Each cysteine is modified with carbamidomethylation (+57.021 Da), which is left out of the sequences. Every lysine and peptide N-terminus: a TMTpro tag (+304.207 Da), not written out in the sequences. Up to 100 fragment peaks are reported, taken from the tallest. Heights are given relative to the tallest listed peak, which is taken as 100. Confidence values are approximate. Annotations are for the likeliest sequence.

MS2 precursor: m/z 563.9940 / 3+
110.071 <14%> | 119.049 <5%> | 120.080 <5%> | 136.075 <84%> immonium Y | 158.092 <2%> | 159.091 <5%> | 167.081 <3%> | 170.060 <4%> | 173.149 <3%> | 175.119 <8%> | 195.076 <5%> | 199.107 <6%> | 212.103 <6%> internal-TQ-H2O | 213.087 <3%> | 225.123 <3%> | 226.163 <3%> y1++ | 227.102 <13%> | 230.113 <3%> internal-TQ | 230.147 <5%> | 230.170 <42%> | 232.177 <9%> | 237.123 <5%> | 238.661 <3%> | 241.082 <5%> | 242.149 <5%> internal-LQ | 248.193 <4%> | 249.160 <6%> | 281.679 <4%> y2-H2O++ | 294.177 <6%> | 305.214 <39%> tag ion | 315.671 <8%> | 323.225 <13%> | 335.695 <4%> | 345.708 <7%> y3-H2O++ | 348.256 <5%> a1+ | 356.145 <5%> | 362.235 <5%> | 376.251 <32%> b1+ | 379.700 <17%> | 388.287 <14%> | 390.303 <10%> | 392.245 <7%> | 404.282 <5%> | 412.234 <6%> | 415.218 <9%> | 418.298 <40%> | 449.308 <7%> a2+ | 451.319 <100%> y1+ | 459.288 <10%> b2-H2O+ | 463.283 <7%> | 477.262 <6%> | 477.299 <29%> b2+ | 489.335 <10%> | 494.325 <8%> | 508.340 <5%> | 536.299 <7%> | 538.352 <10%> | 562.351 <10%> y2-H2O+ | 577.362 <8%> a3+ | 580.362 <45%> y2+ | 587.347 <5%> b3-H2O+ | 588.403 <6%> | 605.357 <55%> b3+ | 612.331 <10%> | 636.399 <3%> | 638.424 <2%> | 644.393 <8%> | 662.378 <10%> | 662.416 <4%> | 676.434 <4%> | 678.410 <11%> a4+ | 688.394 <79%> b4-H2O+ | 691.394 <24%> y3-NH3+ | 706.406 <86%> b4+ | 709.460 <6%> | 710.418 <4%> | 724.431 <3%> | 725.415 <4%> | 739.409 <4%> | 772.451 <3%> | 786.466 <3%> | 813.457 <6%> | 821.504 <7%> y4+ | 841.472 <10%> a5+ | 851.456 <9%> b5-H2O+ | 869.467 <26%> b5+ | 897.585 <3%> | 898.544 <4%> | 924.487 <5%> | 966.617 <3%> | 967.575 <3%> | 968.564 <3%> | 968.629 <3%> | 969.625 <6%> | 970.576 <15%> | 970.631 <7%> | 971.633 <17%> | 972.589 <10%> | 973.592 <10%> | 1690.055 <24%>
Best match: ATQTYLQEK
Estimated probability: 0.99
Mass error: +0.4 ppm
Share of listed intensity explained: 56%
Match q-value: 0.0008
Source protein: YLP motif-containing protein 1 (Ylpm1, Q9R0I7)
Taxon: Mus musculus

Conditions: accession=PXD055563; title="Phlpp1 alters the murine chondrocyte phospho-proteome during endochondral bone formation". The specimen is from Mus musculus. The sample: material: chondrocytes; extract: total protein (unenriched); fraction: 05. The peptides come from proteins digested with trypsin. Instrument = Orbitrap Fusion Lumos.